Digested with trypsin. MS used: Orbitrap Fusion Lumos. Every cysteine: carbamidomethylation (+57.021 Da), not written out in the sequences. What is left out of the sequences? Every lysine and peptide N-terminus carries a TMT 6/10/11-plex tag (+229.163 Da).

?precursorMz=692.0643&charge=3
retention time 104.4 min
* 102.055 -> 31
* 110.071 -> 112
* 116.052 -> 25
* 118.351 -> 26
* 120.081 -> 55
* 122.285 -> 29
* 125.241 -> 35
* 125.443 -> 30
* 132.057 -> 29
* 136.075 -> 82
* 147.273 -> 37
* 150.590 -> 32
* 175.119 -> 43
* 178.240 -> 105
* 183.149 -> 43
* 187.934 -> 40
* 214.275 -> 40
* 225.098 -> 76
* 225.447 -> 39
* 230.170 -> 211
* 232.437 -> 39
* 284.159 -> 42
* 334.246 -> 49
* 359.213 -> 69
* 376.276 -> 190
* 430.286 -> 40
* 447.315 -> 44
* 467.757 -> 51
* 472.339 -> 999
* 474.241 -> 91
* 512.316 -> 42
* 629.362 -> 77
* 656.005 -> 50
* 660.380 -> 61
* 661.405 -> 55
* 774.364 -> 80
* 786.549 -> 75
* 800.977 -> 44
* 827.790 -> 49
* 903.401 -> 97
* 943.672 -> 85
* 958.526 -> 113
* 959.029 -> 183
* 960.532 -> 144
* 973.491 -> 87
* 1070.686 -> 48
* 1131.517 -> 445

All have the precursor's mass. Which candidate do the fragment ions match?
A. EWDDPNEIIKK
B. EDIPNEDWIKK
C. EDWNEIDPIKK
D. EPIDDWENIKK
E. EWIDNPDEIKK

Answer: C
b and y ions that find a matching peak: 2 for A, 4 for B, 9 for C, 2 for D and 2 for E.

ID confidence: 99%
What each peak is: y4^2 = 472.339, b7 = 1131.517, tag ion = 230.170, y1 = 376.276, b5 = 903.401, b2 = 474.241, y4 = 943.672, b4 = 774.364, b1 = 359.213, y9^2 = 800.977, immonium E = 102.055